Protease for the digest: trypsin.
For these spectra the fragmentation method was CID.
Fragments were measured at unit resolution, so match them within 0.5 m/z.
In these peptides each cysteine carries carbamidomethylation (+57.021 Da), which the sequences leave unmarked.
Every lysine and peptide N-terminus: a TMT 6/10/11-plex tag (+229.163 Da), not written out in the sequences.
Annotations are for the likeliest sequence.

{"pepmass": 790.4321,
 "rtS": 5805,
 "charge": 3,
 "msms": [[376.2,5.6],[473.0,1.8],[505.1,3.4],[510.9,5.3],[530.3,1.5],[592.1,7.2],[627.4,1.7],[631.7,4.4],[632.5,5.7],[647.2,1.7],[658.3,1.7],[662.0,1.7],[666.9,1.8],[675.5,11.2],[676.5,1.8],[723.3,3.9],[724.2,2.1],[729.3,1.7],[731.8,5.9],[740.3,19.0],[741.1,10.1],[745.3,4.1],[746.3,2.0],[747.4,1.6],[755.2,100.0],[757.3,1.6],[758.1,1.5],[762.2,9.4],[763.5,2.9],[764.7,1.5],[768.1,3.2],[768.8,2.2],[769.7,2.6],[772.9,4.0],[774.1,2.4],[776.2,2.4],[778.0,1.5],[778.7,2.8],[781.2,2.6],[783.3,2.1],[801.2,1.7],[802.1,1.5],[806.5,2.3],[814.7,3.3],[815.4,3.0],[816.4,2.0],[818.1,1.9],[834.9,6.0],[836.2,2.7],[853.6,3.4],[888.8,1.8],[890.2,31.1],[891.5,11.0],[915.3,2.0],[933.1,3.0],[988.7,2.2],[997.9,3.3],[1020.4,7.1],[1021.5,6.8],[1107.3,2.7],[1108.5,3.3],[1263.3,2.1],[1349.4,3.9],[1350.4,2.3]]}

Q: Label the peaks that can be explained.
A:
376.2: y1 +K
505.1: y2 +E
592.1: y3 +S
723.3: y4 +M
836.2: y5 +L
1020.4: y7 +PS
1107.3: y8 +S
740.3: y11++ +PQF
890.2: b6
631.7: b9++ +PQF
1349.4: b10 +S
675.5: b10++
724.2: y4 M+1
1350.4: b10 M+1

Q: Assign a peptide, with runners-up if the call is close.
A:
  FLATEVPQFSPSLMSEK: 0.99

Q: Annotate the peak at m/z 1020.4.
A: The peak at m/z 1020.4 comes from y7, that is, the last 7 residues (PSLMSEK), charge 1+.

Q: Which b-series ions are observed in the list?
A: b6, b9 and b10.

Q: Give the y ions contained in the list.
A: y1, y2, y3, y4, y5, y7, y8 and y11.